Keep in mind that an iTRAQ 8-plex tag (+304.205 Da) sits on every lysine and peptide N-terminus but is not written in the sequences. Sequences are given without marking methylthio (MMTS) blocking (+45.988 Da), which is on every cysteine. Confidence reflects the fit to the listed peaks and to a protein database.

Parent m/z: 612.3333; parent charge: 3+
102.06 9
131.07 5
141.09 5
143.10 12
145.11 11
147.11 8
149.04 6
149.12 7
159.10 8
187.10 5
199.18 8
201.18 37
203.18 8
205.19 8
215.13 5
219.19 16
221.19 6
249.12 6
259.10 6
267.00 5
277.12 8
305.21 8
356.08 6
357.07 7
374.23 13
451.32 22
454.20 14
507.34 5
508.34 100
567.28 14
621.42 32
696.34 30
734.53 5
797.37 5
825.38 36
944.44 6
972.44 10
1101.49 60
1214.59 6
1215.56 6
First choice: CLEEFELLGK
Estimated confidence: 0.99
Formula: C68[13C]14H135N17[15N]2O23S2
Theoretical neutral mass: 1833.9830 Da
Precursor error: -2.7 ppm
Share of listed intensity explained: 58%
Bonds covered: 9 of 9
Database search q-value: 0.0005
Annotation: 305.21 intact tag, 451.32 y1, 454.20 b1, 508.34 y2, 567.28 b2, 621.42 y3, 696.34 b3, 825.38 b4, 972.44 b5, 1101.49 b6, 1214.59 b7

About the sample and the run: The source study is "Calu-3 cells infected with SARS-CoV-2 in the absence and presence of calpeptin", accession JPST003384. The sample derives from Homo sapiens. Proteins were cut into peptides with trypsin. MS used: TripleTOF 5600.